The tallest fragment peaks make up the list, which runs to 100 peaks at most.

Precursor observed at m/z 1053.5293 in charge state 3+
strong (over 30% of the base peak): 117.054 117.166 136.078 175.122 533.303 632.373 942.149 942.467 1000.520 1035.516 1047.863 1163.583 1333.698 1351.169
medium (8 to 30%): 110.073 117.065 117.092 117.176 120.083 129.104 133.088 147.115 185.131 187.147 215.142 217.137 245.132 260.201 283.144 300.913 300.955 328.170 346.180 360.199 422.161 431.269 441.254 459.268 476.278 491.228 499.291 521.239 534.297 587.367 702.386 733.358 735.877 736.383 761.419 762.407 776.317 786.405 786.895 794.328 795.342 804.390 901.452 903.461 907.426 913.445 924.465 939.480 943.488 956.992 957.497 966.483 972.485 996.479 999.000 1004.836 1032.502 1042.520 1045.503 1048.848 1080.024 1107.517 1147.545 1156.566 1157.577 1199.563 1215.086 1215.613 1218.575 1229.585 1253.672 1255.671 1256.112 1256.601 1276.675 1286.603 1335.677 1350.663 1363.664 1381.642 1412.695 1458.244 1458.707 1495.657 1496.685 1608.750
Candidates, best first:
1. FPTIKDENGEDVEITHGLYGPLLENSDR: 99%
Elemental formula: C138H212N36O49
From protein: Oligopeptidase F (pepF, A0A1D2KUE0)
Position in protein: 184-211
Observed mass: 3157.566 Da
Explained peaks: H immonium at 110.073 | F immonium at 120.083 | Y immonium at 136.078 | y1 at 175.122 | a2 at 217.137 | b2 at 245.132 | b3-H2O at 328.170 | b3 at 346.180 | a4 at 431.269 | b4-H2O at 441.254 | b4 at 459.268 | y4 at 491.228 | b5 at 587.367 | b6 at 702.386 | y6 at 733.358 | y13^2 at 735.877 | y13^2 13C at 736.383 | y14^2 at 786.405 | b16^2 at 913.445 | y8 at 943.488 | y17^2 at 956.992 | y17^2 13C at 957.497 | y9 at 1000.520 | prec-NH3^3 at 1047.863 | b19^2 at 1080.024 | y10 at 1163.583 | y11 at 1276.675 | y23^2 at 1286.603 | y12 at 1333.698 | y24^2 at 1350.663 | y24^2 13C at 1351.169

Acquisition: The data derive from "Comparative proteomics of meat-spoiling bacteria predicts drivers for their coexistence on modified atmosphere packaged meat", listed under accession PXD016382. Conditions of this sample: material: bacterial cells; medium: meat simulation medium; time: exponential growth phase. The digesting enzyme was trypsin. Acquisition: HCD on Q Exactive HF-X.